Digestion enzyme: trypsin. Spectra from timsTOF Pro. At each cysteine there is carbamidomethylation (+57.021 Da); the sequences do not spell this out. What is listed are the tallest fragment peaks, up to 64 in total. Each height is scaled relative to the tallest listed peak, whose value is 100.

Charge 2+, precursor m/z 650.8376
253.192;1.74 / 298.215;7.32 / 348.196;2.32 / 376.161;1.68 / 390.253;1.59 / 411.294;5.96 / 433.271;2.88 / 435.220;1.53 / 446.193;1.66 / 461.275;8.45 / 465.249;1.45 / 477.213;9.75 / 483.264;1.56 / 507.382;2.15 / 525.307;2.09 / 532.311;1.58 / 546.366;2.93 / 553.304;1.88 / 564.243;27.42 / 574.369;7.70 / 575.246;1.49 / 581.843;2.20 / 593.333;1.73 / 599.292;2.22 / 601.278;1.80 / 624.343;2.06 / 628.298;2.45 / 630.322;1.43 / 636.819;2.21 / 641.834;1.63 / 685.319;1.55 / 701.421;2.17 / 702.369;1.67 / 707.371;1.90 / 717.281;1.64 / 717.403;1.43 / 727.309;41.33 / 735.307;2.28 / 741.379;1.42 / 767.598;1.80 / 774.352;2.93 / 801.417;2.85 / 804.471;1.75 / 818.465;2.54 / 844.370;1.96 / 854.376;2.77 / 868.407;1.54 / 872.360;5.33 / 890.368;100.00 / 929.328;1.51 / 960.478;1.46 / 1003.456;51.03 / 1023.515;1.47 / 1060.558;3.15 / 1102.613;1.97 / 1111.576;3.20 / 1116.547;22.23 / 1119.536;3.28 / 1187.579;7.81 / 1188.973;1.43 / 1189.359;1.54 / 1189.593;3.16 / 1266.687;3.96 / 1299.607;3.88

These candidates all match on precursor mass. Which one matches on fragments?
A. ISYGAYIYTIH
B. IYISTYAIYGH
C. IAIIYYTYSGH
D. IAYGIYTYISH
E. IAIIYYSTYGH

Option E: IAIIYYSTYGH. Matches (b and y ions) = 1 for A, 3 for B, 9 for C, 3 for D and 11 for E.

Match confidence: 99%
Fragment assignments:
- 298.22: b3
- 376.16: y3
- 411.29: b4
- 461.28: internal AIIY
- 477.21: y4
- 546.37: a5
- 553.30: internal IIYY
- 564.24: y5
- 574.37: b5
- 641.83: precursor-18(2+)
- 727.31: y6
- 872.36: y7-18
- 890.37: y7
- 1003.46: y8
- 1116.55: y9
- 1187.58: y10